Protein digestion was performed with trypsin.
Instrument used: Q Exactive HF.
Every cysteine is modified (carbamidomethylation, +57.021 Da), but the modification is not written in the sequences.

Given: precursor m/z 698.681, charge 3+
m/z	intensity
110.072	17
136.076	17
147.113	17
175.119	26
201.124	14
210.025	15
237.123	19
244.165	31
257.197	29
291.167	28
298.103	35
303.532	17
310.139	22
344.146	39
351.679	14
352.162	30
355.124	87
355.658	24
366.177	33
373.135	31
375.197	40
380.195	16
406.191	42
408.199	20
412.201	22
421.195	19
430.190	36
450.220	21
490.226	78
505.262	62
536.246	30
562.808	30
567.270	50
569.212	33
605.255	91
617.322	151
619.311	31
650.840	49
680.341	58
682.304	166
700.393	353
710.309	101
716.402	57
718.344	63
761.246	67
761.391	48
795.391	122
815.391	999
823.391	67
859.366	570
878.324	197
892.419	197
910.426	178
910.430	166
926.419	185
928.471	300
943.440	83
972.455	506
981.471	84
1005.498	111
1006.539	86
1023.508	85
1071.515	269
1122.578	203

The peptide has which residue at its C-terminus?
Lysine, symbol K.

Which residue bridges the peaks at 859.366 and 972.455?
The difference is 113.089, which corresponds to leucine or isoleucine (L/I), residue mass 113.084.

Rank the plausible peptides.
(ac)-SEGKEHLSIVICGHVDSGK
Confidence: firm

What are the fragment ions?
859.366 -> y8, 972.455 -> y9, 1071.515 -> y10, 1122.578 -> b10, 892.419 -> b8-H2O, 910.426 -> b8, 795.391 -> b14^2, 1005.498 -> b9-H2O, 710.309 -> b6, 1023.508 -> b9, 823.391 -> b7, 718.344 -> b13-NH3^2, 505.262 -> y5, 761.391 -> y14^2, 406.191 -> y4, 430.190 -> y8^2, 298.103 -> b3-H2O, 352.162 -> internal HVD, 291.167 -> y3, 355.658 -> b6^2, 412.201 -> b7^2, 110.072 -> immonium H, 147.113 -> y1, 380.195 -> internal EHL, 201.124 -> internal LS

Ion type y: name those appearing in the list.
y1, y3, y4, y5, y8, y9, y10 and y14.

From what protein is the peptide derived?
Elongation factor Tu, chloroplastic (CHLRE_12g498600v5, A0A2K3D3E1), residues 41 to 59 (shared; other genes: 1).

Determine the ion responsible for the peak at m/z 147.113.
At m/z 147.113 the ion is y1, which denotes the last residue (K), charge 1+.

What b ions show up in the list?
b6, b7, b8, b9, b10 and b14.